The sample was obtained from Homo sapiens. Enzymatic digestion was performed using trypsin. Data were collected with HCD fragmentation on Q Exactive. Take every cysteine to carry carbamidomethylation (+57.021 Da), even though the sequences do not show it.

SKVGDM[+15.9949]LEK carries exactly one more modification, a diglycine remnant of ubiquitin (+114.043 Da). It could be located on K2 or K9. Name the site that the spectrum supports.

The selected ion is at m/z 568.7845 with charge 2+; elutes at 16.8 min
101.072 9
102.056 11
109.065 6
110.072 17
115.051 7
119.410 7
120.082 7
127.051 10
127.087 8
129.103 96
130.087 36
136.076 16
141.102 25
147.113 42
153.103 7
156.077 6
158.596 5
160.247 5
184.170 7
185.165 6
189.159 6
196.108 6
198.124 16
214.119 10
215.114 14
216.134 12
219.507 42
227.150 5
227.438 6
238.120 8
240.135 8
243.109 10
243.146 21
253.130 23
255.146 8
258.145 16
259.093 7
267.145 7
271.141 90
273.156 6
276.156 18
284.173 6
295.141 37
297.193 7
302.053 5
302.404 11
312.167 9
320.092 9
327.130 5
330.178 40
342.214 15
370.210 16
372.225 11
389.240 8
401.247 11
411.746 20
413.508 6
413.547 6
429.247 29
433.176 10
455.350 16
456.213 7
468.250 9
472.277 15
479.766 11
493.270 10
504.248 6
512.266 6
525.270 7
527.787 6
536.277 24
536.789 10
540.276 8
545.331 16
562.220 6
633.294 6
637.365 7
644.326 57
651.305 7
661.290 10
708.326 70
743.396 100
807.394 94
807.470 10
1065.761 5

Looking at y1 at 147.113, y6 at 708.326 and y7 at 807.394, the match is with K2, not with K9. The modification is located at K2, i.e. SK[+114.0429]VGDM[+15.9949]LEK.

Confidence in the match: 99%
Assigned peaks: E immonium = 102.056, y1-H2O = 129.103, y1-NH3 = 130.087, y1 = 147.113, y2-H2O = 258.145, y2 = 276.156, b2-H2O = 312.167, GDM[+15.9949] internal = 320.092, b2 = 330.178, y3 = 389.240, a3 = 401.247, b3 = 429.247, GDM[+15.9949]L internal = 433.176, y4-CH4SO = 472.277, y8-CH4SO++ = 493.270, y8++ = 525.270, y4 = 536.277, prec-CH4SO++ = 536.789, y5-H2O = 633.294, y6-CH4SO = 644.326, y5 = 651.305, y6 = 708.326, y7-CH4SO = 743.396, y7 = 807.394